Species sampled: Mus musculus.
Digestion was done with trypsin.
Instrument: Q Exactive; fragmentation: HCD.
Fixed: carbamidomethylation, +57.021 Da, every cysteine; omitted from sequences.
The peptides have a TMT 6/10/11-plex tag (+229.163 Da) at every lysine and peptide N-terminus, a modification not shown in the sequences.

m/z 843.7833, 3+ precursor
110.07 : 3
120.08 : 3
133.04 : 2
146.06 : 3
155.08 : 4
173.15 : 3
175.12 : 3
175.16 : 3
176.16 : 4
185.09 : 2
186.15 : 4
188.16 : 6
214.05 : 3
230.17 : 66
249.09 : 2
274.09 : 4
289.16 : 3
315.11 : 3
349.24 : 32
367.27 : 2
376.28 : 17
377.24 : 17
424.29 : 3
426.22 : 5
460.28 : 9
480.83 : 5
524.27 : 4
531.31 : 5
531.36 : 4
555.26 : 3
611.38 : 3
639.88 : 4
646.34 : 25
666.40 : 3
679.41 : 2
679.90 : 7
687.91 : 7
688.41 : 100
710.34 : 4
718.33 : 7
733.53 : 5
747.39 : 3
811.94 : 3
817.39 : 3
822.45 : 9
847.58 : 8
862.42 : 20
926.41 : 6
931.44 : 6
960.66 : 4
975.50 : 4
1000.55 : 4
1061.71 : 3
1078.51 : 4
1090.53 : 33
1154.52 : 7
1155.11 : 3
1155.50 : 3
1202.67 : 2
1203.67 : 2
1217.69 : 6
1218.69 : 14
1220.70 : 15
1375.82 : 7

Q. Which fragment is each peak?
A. 376.28 (y1+); 733.53 (y2+); 367.27 (y2++); 847.58 (y3+); 424.29 (y3++); 960.66 (y4+); 480.83 (y4++); 1061.71 (y5+); 531.36 (y5++); 611.38 (y6++); 639.88 (y7++); 1375.82 (y8+); 688.41 (y8++); 377.24 (b1+); 524.27 (b2+); 710.34 (b4+); 926.41 (b6+); 1154.52 (b8+); 679.41 (y8-H2O++); 679.90 (y8-NH3++); 460.28 (b2-CH4SO+); 531.31 (b3-CH4SO+); 646.34 (b4-CH4SO+); 747.39 (b5-CH4SO+); 862.42 (b6-CH4SO+); 975.50 (b7-CH4SO+); 1090.53 (b8-CH4SO+); 349.24 (a1+); 822.45 (parent-CH4SO+++); 155.08 (internal PG); 315.11 (internal PGC); 120.08 (imm(F)); 133.04 (imm(C(cam))); 230.17 (whole tag)

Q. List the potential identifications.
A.
  FM(+15.99)ADTDLDPGCTLNKK - 99%

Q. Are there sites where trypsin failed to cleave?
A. 1 missed: after K15.

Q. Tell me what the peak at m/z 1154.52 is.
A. The ion b8+ gives the peak at m/z 1154.52; it corresponds to the first 8 residues (FMADTDLD), charge 1+.